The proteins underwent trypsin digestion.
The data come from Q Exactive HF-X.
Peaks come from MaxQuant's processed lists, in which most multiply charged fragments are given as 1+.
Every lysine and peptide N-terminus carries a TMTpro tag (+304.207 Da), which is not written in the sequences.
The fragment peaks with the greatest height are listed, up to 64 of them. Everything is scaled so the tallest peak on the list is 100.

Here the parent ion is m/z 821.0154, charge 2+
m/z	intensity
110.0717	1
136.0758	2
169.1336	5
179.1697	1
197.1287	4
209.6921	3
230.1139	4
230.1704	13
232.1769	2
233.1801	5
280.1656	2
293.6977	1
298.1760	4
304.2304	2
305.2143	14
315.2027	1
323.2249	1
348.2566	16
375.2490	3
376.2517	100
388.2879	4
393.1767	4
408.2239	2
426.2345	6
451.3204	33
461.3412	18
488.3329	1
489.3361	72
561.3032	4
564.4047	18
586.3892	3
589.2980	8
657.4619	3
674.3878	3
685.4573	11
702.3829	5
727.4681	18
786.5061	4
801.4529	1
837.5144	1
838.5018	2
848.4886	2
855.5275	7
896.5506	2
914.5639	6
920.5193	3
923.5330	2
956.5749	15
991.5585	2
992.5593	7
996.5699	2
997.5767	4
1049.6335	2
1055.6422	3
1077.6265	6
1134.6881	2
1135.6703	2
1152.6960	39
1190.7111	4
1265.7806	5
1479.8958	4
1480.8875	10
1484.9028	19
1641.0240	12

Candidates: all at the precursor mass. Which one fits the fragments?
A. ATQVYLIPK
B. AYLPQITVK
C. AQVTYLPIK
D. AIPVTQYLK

Answer: D
Number of matched b and y ions: 4 for A, 4 for B, 6 for C and 16 for D.

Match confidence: 99%
Peak assignments:
136.0758  immonium Y
169.1336  int. PV-CO
197.1287  int. PV
230.1139  int. TQ
280.1656  int. PVT-H2O
298.1760  int. PVT
305.2143  whole tag
348.2566  a1
376.2517  b1
393.1767  int. TQY
426.2345  int. PVTQ
451.3204  y1
461.3412  a2
489.3361  b2
564.4047  y2
586.3892  b3
589.2980  int. PVTQY
657.4619  a4
685.4573  b4
702.3829  int. PVTQYL
727.4681  y3
786.5061  b5
837.5144  y4-H2O
838.5018  y4-NH3
855.5275  y4
896.5506  b6-H2O
914.5639  b6
956.5749  y5
1049.6335  a7
1055.6422  y6
1077.6265  b7
1134.6881  y7-H2O
1135.6703  y7-NH3
1152.6960  y7
1190.7111  b8
1265.7806  y8
1641.0240  precursor